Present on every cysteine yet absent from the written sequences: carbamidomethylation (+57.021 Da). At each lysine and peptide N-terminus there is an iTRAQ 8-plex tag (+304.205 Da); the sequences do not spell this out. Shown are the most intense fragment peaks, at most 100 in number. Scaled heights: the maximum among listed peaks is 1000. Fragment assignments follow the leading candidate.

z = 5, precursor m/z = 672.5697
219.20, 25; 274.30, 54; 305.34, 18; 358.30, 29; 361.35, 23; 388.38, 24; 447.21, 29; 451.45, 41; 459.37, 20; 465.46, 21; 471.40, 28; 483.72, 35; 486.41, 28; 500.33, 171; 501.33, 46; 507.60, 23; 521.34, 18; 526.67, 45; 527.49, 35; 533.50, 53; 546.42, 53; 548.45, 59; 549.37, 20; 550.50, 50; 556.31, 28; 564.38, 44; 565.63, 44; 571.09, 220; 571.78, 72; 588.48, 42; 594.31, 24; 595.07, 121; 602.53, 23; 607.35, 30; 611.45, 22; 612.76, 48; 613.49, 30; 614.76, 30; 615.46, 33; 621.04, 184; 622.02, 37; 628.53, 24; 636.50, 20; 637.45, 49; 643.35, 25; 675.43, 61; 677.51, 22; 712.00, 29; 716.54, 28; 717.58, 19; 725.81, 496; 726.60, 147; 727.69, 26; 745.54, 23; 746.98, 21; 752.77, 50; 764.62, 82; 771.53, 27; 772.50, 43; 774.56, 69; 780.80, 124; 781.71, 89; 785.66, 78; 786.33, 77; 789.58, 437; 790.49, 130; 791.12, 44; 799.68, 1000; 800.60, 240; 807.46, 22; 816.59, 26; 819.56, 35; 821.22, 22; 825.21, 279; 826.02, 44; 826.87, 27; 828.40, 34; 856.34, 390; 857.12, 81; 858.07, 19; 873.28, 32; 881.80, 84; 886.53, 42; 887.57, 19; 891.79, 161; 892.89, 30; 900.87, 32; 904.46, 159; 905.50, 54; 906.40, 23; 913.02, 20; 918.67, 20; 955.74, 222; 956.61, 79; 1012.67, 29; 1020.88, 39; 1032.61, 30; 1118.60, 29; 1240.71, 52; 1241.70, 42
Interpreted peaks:
m/z 274.30: y2 +VR
m/z 500.33: y4 +PE
m/z 904.46: y7 +DEC
m/z 825.21: y11(2+)
m/z 881.80: y12(2+) +L
m/z 1240.71: b8
m/z 621.04: b8(2+)
m/z 799.68: b11(2+) +PLF
m/z 856.34: b12(2+) +L
m/z 891.79: b13(2+) +A
m/z 955.74: b14(2+) +Q
m/z 607.35: a3
m/z 725.81: b10(2+) or y9(2+)
m/z 789.58: y6 or y10(2+)
m/z 501.33: y4 M+1
m/z 905.50: y7 M+1
Proposed peptide: DNTIEHLLPLFLAQLKDECPEVR
How sure: 0.99
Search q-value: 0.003 | Source protein: Protein phosphatase 2 scaffold subunit A alpha (Ppp2r1a, A0ABK0M661) | Stretches of unproven order: D1-L8, P9-F11, L15-K16, D17-C19, P20-E21, V22-R23

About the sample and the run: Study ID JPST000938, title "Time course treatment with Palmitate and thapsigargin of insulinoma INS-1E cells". Taxonomy: Rattus rattus. Sample details: material: INS-1E insulinoma cells; strain: INS-1E. The enzyme used for digestion was trypsin. Instrument: LTQ Orbitrap Velos; fragmentation: CID. Expect fragment mass errors of up to 0.5 m/z.